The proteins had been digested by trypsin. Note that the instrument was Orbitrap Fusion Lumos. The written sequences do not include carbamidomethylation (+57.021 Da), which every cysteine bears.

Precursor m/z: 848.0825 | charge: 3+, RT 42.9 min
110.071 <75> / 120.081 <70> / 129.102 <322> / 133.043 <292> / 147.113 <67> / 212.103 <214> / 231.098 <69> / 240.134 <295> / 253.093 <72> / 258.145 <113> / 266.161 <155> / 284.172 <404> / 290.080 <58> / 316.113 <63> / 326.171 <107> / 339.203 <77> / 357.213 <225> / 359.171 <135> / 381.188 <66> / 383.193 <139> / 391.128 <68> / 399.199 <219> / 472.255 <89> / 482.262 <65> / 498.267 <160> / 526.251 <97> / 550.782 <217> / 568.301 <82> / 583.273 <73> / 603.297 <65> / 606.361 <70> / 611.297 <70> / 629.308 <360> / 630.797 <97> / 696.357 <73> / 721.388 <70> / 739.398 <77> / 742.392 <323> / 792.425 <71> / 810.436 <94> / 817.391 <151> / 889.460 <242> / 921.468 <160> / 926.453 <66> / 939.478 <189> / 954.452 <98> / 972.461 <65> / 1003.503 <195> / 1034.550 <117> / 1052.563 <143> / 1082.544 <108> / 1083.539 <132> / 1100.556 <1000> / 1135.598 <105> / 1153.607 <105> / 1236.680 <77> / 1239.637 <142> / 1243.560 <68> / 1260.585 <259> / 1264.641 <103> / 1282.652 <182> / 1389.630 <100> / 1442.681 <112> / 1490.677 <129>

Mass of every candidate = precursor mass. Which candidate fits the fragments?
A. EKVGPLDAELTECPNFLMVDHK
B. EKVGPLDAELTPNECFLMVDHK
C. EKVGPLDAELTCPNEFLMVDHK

EKVGPLDAELTECPNFLMVDHK, option A. Matched ions (b and y): 23 for A, 16 for B and 16 for C.

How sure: 99%
Peak identities: Imm-H 110.071 | Imm-F 120.081 | y1-H2O+ 129.102 | Imm-C(cam) 133.043 | y1+ 147.113 | int PN 212.103 | int TE 231.098 | b2-H2O+ 240.134 | int DH 253.093 | b2+ 258.145 | y2-H2O+ 266.161 | y2+ 284.172 | int EC 290.080 | int DAE 316.113 | int PLD 326.171 | b3-H2O+ 339.203 | b3+ 357.213 | int PNF 359.171 | y3-H2O+ 381.188 | int GPLD 383.193 | int TEC 391.128 | y3+ 399.199 | int PNFL 472.255 | y4+ 498.267 | int PLDAE 526.251 | y9++ 550.782 | b11-H2O++ 568.301 | int PNFLM 603.297 | b6-H2O+ 606.361 | y5-H2O+ 611.297 | y5+ 629.308 | y10++ 630.797 | b7-H2O+ 721.388 | b7+ 739.398 | y6+ 742.392 | b8-H2O+ 792.425 | b8+ 810.436 | y7+ 889.460 | b9-H2O+ 921.468 | b9+ 939.478 | y8+ 1003.503 | b10-H2O+ 1034.550 | b10+ 1052.563 | y9-H2O+ 1082.544 | y9-NH3+ 1083.539 | y9+ 1100.556 | b11-H2O+ 1135.598 | b11+ 1153.607 | y10-NH3+ 1243.560 | y10+ 1260.585 | b12-H2O+ 1264.641 | b12+ 1282.652 | y11+ 1389.630 | b13+ 1442.681 | y12+ 1490.677